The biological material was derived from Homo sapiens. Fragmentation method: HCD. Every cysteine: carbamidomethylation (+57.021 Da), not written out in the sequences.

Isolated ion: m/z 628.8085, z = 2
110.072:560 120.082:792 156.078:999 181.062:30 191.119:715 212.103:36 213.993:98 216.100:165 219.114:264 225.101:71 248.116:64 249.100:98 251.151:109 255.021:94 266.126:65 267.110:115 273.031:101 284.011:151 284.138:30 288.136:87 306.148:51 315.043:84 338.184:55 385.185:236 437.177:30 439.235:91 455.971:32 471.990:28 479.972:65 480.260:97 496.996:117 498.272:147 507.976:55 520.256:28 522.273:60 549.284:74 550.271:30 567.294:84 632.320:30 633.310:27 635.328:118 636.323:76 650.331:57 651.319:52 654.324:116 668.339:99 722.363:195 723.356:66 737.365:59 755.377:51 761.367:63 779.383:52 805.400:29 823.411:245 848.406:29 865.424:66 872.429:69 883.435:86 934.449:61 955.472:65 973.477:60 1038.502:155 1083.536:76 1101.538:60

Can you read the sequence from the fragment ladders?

Charge 2+ and m/z 628.8085 put the neutral mass of the precursor at 1255.602 Da.

Stepping through the y ions from the C-terminus, beginning from water plus a proton (19.018):
y1 156.078: +137.060 = H
y2 284.138: +128.060 = Q
y3 385.185: +101.047 = T
y4 498.272: +113.087 = L/I
y5 635.328: +137.056 = H
y6 722.363: +87.035 = S
y7 823.411: +101.048 = T
y9 1038.502: +215.091 = a gap that may be N + T, or Q + S (this step gives no order)
Mass difference, last y ion to MH+: 218.11 = a gap that may be A + F (this step gives no order)

Beginning at a proton (1.007), read the b ions from the N-terminus:
b2 219.114: +218.107 = a gap that may be A + F (this step gives no order)
b3 306.148: +87.034 = S
b 872.429: +566.281 = residues left unassigned
b 973.477: +101.048 = T
b 1101.538: +128.061 = Q
Last b -> MH+ - H2O (whole peptide): 137.06 = H

Across the two ladders, b 306.148 to the complement of y 823.411: 128.06 = Q

What the steps support is [gap 218.107]SQTSHLTQH; they leave the rest open. L stands for leucine or isoleucine, which have the same mass.

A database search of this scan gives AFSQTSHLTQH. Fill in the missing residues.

Gap 218.107 -> AF (218.106)
Calculated mass 1255.595 Da; observed 1255.602 Da.

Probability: 99%
Peaks accounted for:
* 156.078 = y1
* 284.138 = y2
* 385.185 = y3
* 498.272 = y4
* 635.328 = y5
* 722.363 = y6
* 823.411 = y7
* 1038.502 = y9
* 219.114 = b2
* 306.148 = b3
* 872.429 = b8
* 973.477 = b9
* 1101.538 = b10
* 266.126 = y2-H2O
* 267.110 = y2-NH3
* 480.260 = y4-H2O
* 805.400 = y7-H2O
* 934.449 = y8-NH3
* 288.136 = b3-H2O
* 955.472 = b9-H2O
* 1083.536 = b10-H2O
* 191.119 = a2
* 216.100 = int(SQ)
* 225.101 = int(SH)
* 251.151 = int(HL)
* 338.184 = int(SHL)
* 439.235 = int(TSHL)
* 110.072 = imm. H
* 120.082 = imm. F